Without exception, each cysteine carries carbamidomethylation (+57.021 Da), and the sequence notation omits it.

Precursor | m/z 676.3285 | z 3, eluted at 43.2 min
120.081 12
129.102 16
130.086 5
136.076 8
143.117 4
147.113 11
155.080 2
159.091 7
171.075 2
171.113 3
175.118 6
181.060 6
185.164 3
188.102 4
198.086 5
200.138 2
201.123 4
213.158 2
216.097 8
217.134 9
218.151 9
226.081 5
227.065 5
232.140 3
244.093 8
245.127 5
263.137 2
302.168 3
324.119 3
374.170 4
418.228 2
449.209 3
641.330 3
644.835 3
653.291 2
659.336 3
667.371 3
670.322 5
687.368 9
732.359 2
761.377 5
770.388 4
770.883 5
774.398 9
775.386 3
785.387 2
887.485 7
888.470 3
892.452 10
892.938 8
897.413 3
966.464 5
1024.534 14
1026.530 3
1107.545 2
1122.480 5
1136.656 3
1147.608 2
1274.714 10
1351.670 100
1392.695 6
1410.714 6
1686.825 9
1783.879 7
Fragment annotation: 120.081 (immonium F); 129.102 (y1-H2O+); 130.086 (y1-NH3+); 147.113 (y1+); 200.138 (y2-H2O+); 201.123 (y2-NH3+); 216.097 (a2+); 218.151 (y2+); 226.081 (b2-H2O+); 227.065 (b2-NH3+); 244.093 (b2+); 324.119 (b3-NH3+); 374.170 (int PFQ(deam)); 418.228 (y4+); 670.322 (prec-H2O+++); 687.368 (y7+); 761.377 (y15-H2O++); 770.388 (y15++); 774.398 (y8+); 887.485 (y9+); 892.452 (y17++); 1024.534 (y10+); 1122.480 (b10-H2O+); 1392.695 (y14-H2O+); 1410.714 (y14+); 1686.825 (y16+); 1783.879 (y17+)
Match: QDPFQ(deam)ESGLHLSPTAAEAK, probability 95%
Modifications: deamidation on Q5; Formula: C88H135N23O32; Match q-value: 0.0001; Protein: Na(+)/H(+) exchange regulatory cofactor NHE-RF2 (NHERF2, Q15599); Protein positions: 292-310; Protein's organism: Homo sapiens; Precursor neutral mass: 2025.964 Da; Residues whose order the peaks leave open: Q1-D2, E6-L9, P13-A15, A16-E17

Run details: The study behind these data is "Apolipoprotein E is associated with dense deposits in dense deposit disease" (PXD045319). Species sampled: Homo sapiens. The sample: material: laser-microdissected glomeruli (FFPE kidney biopsy). The protein sample was treated with trypsin for digestion.